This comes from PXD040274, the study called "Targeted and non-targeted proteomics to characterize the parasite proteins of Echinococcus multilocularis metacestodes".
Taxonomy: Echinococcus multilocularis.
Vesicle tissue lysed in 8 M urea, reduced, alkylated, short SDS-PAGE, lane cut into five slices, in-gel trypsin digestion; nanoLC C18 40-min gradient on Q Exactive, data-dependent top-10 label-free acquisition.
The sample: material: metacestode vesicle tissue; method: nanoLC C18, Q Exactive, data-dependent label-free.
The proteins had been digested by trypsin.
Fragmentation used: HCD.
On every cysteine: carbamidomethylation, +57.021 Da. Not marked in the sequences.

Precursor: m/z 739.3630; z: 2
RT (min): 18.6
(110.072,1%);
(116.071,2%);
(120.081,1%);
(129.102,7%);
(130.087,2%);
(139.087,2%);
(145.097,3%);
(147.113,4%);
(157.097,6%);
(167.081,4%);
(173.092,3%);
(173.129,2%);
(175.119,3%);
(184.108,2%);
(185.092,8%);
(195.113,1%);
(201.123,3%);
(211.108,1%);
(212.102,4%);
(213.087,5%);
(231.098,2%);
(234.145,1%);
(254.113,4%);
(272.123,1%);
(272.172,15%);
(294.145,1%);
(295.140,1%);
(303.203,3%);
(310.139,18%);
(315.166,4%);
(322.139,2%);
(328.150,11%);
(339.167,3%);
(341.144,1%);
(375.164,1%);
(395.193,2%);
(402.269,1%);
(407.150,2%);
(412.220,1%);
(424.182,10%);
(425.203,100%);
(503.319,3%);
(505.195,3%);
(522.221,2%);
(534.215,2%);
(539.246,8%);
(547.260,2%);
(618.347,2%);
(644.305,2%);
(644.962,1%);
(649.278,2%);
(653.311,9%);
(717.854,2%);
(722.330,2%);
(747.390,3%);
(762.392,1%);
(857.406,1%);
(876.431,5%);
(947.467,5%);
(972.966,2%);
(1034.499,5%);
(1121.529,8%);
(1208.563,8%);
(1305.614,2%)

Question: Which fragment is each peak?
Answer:
653.311 → y13^2
1121.529 → y11
1208.563 → y12
129.102 → y1-H2O
1034.499 → y10
876.431 → y8
947.467 → y9
147.113 → y1
254.113 → int(PSS-H2O)
303.203 → y3
339.167 → b4-H2O
747.390 → y7
145.097 → a2
503.319 → y5
173.092 → b2
130.087 → y1-NH3
1305.614 → y13
618.347 → y6
644.305 → y13-H2O^2
402.269 → y4
272.123 → int(PSS)

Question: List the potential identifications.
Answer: ATPSSSAEEDTVGVK 0.90